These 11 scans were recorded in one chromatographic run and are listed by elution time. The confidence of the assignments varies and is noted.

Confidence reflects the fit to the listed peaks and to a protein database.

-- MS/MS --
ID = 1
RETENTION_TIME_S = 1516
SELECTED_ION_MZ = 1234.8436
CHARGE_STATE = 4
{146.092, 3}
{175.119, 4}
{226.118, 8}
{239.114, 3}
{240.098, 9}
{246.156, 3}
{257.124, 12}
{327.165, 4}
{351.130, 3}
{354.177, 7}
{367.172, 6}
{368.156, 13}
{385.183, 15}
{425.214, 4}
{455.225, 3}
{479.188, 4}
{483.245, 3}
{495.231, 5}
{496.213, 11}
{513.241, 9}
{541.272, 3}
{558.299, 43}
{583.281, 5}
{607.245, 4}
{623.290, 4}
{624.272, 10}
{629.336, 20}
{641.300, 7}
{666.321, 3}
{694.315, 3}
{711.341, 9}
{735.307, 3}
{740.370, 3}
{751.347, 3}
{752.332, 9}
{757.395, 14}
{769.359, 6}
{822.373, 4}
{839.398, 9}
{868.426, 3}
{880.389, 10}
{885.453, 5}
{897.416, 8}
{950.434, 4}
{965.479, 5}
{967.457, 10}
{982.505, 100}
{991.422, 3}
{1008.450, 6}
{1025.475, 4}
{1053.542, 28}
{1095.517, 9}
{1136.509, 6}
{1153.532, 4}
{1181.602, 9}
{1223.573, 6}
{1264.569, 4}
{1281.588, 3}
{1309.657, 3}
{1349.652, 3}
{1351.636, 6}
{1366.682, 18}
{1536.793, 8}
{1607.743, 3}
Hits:
1) [TMTpro]-QPQT[Phospho]QQQQQQQQQQQQQQQQQQQQGLGQQAPQQAPSQAR, 40%
Peak identities:
- y1, 175.119
- y2, 246.156
- y5, 558.299
- y6, 629.336
- y7, 757.395
- y8, 885.453
- y9, 982.505
- y10, 1053.542
- y11, 1181.602
- y12, 1309.657
- y13, 1366.682
- y15, 1536.793
- b4, 839.398
- b5, 967.457
- b6, 1095.517
- b7, 1223.573
- b8, 1351.636
- b10, 1607.743
- y5-NH3, 541.272
- y7-NH3, 740.370
- y8-NH3, 868.426
- y9-NH3, 965.479
- y9-NH3^2, 483.245
- y13-NH3, 1349.652
- b4-NH3, 822.373
- b5-NH3, 950.434
- int. PQ, 226.118
- int. QQ, 257.124
- int. PQQ, 354.177
- int. QQQ, 385.183
- int. QQAP, 425.214
- int. QQQQ, 513.241

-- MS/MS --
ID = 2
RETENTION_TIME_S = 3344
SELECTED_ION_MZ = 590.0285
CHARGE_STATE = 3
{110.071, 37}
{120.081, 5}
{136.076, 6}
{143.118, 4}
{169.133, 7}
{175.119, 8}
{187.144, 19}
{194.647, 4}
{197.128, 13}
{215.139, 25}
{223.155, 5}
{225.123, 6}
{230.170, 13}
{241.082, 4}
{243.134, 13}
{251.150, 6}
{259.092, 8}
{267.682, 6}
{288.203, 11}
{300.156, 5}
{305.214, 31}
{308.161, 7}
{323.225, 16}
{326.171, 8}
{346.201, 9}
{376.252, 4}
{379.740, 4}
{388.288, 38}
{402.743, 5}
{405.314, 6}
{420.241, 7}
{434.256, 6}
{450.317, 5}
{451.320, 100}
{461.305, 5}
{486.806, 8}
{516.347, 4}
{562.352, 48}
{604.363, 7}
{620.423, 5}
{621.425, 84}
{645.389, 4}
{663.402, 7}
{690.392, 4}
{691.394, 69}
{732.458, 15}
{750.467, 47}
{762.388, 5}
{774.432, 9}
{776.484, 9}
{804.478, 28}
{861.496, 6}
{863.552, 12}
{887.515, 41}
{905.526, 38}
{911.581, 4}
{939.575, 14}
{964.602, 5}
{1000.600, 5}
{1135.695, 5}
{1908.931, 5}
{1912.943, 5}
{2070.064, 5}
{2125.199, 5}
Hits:
1) K[TMTpro]EELTLEGIK[TMTpro], 95%
Molecular formula: C67[13C]14H140N14[15N]4O24 | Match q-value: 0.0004 | Protein's organism: Rattus norvegicus
Peak identities:
- y1, 451.320
- y3, 621.425
- y4, 750.467
- y5, 863.552
- y6, 964.602
- b2, 562.352
- b3, 691.394
- b3^2, 346.201
- b4, 804.478
- b4^2, 402.743
- b5, 905.526
- y4-H2O, 732.458
- b5-H2O, 887.515
- b6-H2O, 1000.600
- a1, 405.314
- a3, 663.402
- a4, 776.484
- int. LT-CO, 187.144
- int. LT-H2O, 197.128
- int. LT, 215.139
- int. EL-H2O, 225.123
- int. EE-H2O, 241.082
- int. EL, 243.134
- int. EE, 259.092
- int. LEG, 300.156
- intact tag, 305.214

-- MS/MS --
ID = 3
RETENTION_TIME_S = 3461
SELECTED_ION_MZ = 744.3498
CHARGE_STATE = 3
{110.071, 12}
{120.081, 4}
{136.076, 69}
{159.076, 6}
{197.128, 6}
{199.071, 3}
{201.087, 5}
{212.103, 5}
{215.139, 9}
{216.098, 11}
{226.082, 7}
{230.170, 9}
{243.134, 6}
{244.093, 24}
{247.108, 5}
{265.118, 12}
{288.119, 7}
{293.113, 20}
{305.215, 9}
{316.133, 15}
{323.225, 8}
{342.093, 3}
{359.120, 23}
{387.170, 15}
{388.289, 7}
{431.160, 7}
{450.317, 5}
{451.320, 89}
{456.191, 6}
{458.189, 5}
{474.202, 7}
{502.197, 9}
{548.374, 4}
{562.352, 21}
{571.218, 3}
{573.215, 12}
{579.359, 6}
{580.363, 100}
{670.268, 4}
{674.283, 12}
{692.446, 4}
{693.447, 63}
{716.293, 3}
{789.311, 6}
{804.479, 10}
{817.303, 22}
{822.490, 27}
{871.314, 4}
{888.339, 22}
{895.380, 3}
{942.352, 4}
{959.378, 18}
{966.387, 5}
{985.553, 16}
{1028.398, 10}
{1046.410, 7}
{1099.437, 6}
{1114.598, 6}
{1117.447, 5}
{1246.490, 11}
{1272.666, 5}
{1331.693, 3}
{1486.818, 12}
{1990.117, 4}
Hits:
1) NEDVDPM[Oxidation]AASAEYELEK[TMTpro], 98%
Molecular formula: C88[13C]7H148N20[15N]2O37S | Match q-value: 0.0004 | Protein's organism: Rattus norvegicus
Peak identities:
- y1, 451.320
- y2, 580.363
- y3, 693.447
- y4, 822.490
- y5, 985.553
- y6, 1114.598
- y8, 1272.666
- b2, 244.093
- b3, 359.120
- b4, 458.189
- b5, 573.215
- b6, 670.268
- b7, 817.303
- b8, 888.339
- b9, 959.378
- b10, 1046.410
- b11, 1117.447
- b12, 1246.490
- y2-H2O, 562.352
- y4-H2O, 804.479
- b2-H2O, 226.082
- b3-NH3, 342.093
- b8-NH3, 871.314
- b9-CH4SO, 895.380
- b9-NH3, 942.352
- b10-H2O, 1028.398
- b11-H2O, 1099.437
- a2, 216.098
- a7, 789.311
- int. AS, 159.076
- int. AE, 201.087
- int. EL-CO, 215.139
- int. EL, 243.134
- int. EY-CO, 265.118
- int. SAE, 288.119
- int. EY, 293.113
- int. PM[Oxidation]A, 316.133
- int. PM[Oxidation]AA, 387.170
- int. DPM[Oxidation]A, 431.160
- int. PM[Oxidation]AAS, 474.202
- Imm-Y, 136.076
- intact tag, 305.215

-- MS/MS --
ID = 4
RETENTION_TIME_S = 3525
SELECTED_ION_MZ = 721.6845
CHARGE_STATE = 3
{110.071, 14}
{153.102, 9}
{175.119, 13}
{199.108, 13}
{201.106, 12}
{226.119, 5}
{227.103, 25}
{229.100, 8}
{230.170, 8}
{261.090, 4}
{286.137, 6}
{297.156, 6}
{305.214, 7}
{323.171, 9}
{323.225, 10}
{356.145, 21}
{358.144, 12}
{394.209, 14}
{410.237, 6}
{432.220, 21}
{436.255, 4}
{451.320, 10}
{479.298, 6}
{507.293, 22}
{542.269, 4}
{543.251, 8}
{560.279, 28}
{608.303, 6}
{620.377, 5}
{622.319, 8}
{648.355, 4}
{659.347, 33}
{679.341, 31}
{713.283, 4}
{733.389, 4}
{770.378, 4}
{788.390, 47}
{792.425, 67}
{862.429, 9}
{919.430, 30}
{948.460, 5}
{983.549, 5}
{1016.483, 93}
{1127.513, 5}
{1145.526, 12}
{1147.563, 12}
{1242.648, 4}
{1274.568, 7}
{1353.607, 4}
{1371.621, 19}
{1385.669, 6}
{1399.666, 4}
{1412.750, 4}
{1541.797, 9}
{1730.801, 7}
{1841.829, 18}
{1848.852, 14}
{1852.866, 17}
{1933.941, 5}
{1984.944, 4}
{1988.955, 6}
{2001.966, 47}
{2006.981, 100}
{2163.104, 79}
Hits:
1) IGDPPQALPEEPMEVQGAER, 99%
Molecular formula: C92H147N25O33S | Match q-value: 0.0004
Peak identities:
- y1, 175.119
- y4, 432.220
- y5, 560.279
- y6, 659.347
- y7, 788.390
- y8, 919.430
- y9, 1016.483
- y10, 1145.526
- y11, 1274.568
- y12, 1371.621
- b3, 286.137
- b6, 608.303
- b7, 679.341
- b8, 792.425
- b11, 1147.563
- y5-H2O, 542.269
- y5-NH3, 543.251
- y7-H2O, 770.378
- y10-H2O, 1127.513
- y12-H2O, 1353.607
- b2-H2O, 153.102
- int. PE-CO, 199.108
- int. PM-CO, 201.106
- int. PQ, 226.119
- int. PE, 227.103
- int. PM, 229.100
- int. ME, 261.090
- int. PQA, 297.156
- int. PPQ, 323.171
- int. PEE, 356.145
- int. EPM, 358.144
- int. PPQA, 394.209
- int. PQAL, 410.237
- int. PPQAL, 507.293
- int. PEEPME, 713.283

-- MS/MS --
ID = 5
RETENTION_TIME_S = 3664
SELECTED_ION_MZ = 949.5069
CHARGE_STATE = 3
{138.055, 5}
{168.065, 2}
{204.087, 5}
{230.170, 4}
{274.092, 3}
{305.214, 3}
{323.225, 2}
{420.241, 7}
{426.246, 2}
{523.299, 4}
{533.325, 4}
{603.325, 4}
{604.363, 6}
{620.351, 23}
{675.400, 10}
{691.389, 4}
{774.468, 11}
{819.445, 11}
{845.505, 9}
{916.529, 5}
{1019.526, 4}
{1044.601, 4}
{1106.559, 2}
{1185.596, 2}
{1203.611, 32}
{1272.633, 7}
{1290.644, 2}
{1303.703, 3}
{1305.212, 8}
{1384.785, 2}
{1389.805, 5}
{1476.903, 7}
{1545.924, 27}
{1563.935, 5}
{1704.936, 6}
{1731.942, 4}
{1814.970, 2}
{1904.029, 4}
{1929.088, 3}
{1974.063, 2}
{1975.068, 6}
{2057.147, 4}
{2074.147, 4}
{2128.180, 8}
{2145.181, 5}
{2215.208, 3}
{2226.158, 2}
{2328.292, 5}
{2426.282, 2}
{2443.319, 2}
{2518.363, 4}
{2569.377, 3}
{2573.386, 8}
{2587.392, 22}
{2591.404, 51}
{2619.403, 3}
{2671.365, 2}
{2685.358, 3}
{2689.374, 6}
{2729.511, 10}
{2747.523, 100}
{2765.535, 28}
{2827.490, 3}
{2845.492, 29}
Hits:
1) [TMTpro]-DLAAVAAQK[TMTpro]S[Phospho]PSAEGAAPPPGPR, 99%
Molecular formula: C109[13C]14H203N30[15N]4O40P | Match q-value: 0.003 | Protein's organism: Rattus norvegicus
Peak identities:
- y4, 426.246
- y5, 523.299
- y6, 620.351
- y7, 691.389
- y9, 819.445
- y11, 1019.526
- y12, 1106.559
- y13, 1203.611
- b1, 420.241
- b2, 533.325
- b3, 604.363
- b4, 675.400
- b5, 774.468
- b6, 845.505
- b8, 1044.601
- b9, 1476.903
- y6-NH3, 603.325
- y13-H2O, 1185.596
- y14-H3PO4, 1272.633
- y15-H3PO4, 1704.936
- y17-H3PO4, 1904.029
- y18-H3PO4, 1975.068
- y19-H3PO4, 2074.147
- y20-H3PO4, 2145.181
- b10-H3PO4, 1545.924
- intact tag, 305.214

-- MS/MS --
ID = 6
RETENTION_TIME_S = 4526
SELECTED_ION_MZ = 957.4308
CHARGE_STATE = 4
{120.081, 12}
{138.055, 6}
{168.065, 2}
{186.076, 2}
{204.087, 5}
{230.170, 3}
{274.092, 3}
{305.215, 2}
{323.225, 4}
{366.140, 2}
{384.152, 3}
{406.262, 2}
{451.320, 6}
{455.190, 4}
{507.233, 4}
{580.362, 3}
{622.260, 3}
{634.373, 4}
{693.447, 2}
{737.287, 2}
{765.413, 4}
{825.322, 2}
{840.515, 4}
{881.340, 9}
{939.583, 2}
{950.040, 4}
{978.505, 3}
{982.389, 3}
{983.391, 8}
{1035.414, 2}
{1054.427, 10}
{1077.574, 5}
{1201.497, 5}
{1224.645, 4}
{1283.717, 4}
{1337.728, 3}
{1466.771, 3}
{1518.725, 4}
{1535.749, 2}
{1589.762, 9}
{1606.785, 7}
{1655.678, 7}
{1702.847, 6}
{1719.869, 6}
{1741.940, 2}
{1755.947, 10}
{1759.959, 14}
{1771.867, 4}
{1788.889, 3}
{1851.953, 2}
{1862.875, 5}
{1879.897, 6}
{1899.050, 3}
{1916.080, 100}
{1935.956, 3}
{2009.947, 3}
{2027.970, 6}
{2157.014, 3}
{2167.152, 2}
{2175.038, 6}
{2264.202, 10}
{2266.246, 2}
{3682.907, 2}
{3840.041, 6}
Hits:
1) [TMTpro]-QTFTGHESDIN[Deamidated]AIC[Carbamidomethyl]FFPNGNAFATGSDDATC[Carbamidomethyl]R, 85%
Molecular formula: C157[13C]7H241N43[15N]2O57S2
Peak identities:
- y4, 507.233
- y5, 622.260
- y6, 737.287
- y8, 881.340
- y9, 982.389
- y19^2, 1054.427
- b11, 1535.749
- b12, 1606.785
- b13, 1719.869
- b14, 1879.897
- y10-H2O, 1035.414
- b4-NH3, 765.413
- b11-NH3, 1518.725
- b12-NH3, 1589.762
- b13-NH3, 1702.847
- b14-NH3, 1862.875
- b15-NH3, 2009.947
- b16-NH3, 2157.014
- Imm-F, 120.081
- intact tag, 305.215

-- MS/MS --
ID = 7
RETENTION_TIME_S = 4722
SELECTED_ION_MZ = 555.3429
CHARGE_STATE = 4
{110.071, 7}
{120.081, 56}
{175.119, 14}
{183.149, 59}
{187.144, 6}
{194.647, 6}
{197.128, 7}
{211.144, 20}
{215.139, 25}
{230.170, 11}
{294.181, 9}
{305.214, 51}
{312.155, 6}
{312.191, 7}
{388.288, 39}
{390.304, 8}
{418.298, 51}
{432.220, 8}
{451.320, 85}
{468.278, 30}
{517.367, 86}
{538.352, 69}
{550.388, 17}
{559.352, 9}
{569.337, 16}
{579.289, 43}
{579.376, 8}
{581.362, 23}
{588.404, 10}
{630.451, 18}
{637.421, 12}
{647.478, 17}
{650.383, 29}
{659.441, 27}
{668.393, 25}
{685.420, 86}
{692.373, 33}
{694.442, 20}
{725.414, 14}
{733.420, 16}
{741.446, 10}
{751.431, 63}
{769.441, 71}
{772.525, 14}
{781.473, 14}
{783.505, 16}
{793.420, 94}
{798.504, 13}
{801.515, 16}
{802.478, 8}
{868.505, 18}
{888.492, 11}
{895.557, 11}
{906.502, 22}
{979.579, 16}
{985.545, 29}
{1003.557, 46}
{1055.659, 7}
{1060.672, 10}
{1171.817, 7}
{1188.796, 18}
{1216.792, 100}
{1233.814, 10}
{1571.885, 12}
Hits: no confident match

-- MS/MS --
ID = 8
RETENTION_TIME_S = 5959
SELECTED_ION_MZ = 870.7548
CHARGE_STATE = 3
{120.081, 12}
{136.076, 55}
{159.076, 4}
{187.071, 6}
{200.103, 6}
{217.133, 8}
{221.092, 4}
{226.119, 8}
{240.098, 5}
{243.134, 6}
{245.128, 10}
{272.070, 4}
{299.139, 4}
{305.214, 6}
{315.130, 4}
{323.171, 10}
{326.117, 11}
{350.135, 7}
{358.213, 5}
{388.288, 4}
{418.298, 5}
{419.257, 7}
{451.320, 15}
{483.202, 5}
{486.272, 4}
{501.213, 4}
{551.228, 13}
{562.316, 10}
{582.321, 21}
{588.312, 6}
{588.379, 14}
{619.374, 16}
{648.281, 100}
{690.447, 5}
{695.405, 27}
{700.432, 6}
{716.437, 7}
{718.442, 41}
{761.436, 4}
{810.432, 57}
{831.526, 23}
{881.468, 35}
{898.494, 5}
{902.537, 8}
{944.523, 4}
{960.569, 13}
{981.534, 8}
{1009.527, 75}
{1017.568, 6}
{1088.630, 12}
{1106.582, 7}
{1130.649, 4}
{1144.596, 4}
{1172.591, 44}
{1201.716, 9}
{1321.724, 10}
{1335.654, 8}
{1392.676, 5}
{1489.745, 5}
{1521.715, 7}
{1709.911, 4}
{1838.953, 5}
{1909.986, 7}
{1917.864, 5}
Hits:
1) [TMTpro]-NYLDAQYYGEIGIGTPPQC[Carbamidomethyl]F, 99%
Molecular formula: C113[13C]7H173N25[15N]2O36S | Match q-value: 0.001 | Protein's organism: Rattus norvegicus
Peak identities:
- y2, 326.117
- y4, 551.228
- y5, 648.281
- b1, 419.257
- b2, 582.321
- b3, 695.405
- b4, 810.432
- b5, 881.468
- b6, 1009.527
- b7, 1172.591
- b8, 1335.654
- b9, 1392.676
- b10, 1521.715
- a6, 981.534
- a7, 1144.596
- int. GT, 159.076
- int. DA, 187.071
- int. AQ, 200.103
- int. YG, 221.092
- int. PQ, 226.119
- int. EI, 243.134
- int. DAQ, 315.130
- int. PPQ, 323.171
- int. YGE, 350.135
- int. PPQC[Carbamidomethyl], 483.202
- Imm-F, 120.081
- Imm-Y, 136.076
- intact tag, 305.214

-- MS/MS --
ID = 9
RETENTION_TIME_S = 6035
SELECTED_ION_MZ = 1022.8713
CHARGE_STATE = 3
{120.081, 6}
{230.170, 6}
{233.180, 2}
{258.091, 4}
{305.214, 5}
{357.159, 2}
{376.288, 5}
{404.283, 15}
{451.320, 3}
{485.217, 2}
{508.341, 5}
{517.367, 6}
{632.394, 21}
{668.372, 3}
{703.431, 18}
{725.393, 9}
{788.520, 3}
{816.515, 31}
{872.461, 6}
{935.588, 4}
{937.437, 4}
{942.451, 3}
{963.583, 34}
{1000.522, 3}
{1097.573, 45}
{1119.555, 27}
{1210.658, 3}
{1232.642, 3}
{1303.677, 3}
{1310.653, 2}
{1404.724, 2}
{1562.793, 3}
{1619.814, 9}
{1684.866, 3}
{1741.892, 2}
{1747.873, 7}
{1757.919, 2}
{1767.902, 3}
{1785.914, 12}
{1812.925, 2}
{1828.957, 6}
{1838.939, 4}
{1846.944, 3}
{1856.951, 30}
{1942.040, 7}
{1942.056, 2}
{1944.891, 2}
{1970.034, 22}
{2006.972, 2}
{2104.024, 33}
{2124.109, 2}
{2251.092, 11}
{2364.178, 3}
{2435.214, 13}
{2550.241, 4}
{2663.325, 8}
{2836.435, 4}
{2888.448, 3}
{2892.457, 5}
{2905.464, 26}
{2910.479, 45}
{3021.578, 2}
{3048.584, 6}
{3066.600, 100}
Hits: unknown

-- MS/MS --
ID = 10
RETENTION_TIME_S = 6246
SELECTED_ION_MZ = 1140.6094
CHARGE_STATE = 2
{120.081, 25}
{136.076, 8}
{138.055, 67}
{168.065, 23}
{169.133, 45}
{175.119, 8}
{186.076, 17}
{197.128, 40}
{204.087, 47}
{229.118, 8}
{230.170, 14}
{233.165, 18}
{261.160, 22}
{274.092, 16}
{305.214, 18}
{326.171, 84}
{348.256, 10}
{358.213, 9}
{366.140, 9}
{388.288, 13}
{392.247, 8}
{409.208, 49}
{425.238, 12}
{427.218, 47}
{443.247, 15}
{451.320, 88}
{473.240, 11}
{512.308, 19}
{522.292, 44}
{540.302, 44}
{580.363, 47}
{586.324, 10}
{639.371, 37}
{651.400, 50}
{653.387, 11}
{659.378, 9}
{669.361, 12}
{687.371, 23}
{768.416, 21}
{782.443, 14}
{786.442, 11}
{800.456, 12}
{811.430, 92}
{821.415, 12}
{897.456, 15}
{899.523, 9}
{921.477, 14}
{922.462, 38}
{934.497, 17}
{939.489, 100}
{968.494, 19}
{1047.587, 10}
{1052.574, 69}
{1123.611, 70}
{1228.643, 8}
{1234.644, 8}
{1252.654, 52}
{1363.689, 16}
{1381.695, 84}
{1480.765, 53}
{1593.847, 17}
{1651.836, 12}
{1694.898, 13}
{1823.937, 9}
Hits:
1) IFPVETLVEEAIQC[Carbamidomethyl]AEK[TMTpro], 99%
Molecular formula: C96[13C]7H167N21[15N]2O32S | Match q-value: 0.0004 | Protein's organism: Rattus norvegicus
Peak identities:
- y1, 451.320
- y2, 580.363
- y3, 651.400
- y4, 811.430
- y5, 939.489
- y6, 1052.574
- y7, 1123.611
- y8, 1252.654
- y9, 1381.695
- y10, 1480.765
- y11, 1593.847
- y12, 1694.898
- y13, 1823.937
- b2, 261.160
- b3, 358.213
- b5, 586.324
- b6, 687.371
- b7, 800.456
- b8, 899.523
- b11, 1228.643
- y5-H2O, 921.477
- y5-NH3, 922.462
- y8-H2O, 1234.644
- y9-H2O, 1363.689
- b6-H2O, 669.361
- b7-H2O, 782.443
- a2, 233.165
- a6, 659.378
- int. PV-CO, 169.133
- int. PV, 197.128
- int. VE, 229.118
- int. PVE, 326.171
- int. PVET, 427.218
- int. VETL, 443.247
- int. FPVE, 473.240
- int. PVETL, 540.302
- int. PVETLV, 639.371
- Imm-F, 120.081
- intact tag, 305.214

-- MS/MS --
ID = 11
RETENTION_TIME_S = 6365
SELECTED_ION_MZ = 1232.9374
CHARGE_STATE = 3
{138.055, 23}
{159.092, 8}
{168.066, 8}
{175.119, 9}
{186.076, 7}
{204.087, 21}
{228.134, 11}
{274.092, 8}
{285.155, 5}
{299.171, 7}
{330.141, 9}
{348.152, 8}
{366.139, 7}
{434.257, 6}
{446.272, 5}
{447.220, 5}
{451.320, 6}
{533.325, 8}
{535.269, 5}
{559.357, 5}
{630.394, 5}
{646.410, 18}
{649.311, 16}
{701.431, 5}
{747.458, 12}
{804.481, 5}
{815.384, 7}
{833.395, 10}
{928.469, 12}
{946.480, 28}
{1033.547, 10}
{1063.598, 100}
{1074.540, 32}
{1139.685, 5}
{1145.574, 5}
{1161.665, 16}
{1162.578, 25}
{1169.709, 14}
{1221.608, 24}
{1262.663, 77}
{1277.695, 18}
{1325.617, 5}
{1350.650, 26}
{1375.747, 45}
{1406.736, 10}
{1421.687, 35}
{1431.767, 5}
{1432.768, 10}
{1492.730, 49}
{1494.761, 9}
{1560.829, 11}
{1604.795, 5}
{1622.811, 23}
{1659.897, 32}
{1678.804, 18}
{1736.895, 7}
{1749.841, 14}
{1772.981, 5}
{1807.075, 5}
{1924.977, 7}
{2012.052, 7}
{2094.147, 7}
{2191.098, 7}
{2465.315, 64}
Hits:
1) [TMTpro]-DDNPSLQFEAAWALTNIASGTSEQTQAVVQSN, 90%
Molecular formula: C152[13C]7H247N41[15N]2O58 | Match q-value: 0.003 | Protein's organism: Rattus norvegicus
Peak identities:
- y3, 348.152
- y4, 447.220
- b2, 535.269
- b3, 649.311
- b5, 833.395
- b6, 946.480
- b7, 1074.540
- b8, 1221.608
- b9, 1350.650
- b10, 1421.687
- b11, 1492.730
- b12, 1678.804
- b13, 1749.841
- b17, 2191.098
- y3-H2O, 330.141
- b5-H2O, 815.384
- b6-H2O, 928.469
- int. NIA, 299.171
- Imm-W, 159.092

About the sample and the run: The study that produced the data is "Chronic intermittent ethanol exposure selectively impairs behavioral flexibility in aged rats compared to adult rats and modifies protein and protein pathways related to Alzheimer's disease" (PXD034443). The biological source of the sample is Rattus norvegicus. Experimental condition: material: hippocampus; time: young adult (8 weeks old at start); tmt mix: ethanol gavage and water gavage rats; fraction: 22. The digesting enzyme was trypsin. The instrument was Q Exactive HF.